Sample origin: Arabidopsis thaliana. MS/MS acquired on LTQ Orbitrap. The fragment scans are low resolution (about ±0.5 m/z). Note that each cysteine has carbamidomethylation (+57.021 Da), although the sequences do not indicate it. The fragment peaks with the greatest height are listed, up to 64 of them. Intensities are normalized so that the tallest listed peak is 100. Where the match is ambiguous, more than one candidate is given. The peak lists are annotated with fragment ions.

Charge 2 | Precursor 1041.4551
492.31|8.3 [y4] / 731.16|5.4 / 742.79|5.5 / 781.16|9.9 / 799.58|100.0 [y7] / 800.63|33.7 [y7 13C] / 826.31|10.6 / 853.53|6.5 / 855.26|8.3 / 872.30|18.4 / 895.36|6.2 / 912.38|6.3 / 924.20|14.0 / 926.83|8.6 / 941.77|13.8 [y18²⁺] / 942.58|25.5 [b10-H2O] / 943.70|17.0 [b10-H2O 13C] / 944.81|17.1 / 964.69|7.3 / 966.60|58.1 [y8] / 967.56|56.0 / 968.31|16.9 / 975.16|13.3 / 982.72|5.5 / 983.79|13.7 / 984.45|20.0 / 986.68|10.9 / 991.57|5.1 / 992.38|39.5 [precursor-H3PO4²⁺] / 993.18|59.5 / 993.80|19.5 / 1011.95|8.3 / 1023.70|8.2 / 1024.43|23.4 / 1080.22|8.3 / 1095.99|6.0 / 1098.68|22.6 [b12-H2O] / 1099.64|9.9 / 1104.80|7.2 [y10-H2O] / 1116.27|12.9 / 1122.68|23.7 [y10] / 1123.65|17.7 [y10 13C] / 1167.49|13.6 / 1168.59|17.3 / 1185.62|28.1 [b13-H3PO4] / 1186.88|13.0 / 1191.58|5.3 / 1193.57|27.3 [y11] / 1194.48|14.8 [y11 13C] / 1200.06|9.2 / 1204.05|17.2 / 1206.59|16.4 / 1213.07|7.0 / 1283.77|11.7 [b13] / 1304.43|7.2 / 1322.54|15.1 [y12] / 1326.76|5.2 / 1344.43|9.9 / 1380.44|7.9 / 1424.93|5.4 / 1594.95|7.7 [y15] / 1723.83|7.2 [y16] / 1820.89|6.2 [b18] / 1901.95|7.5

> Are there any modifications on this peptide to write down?
Yes. Present: phosphorylation on S13.

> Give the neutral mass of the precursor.
In daltons, 2080.896, from (m/z − 1.00728) × 2.

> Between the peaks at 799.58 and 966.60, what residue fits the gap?
Difference 167.02, in line with serine (S) with phosphorylation (residue mass 167.00).

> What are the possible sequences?
SLGTEGNTEAGVS[Phospho]PPLDDSR, 0.98

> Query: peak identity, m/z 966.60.
The ion observed at m/z 966.60 is y8. It represents the last 8 residues (SPPLDDSR), charge 1+.

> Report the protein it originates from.
Histone-lysine N-methyltransferase SUVR5 (SUVR5, O64827), residues 922 to 941.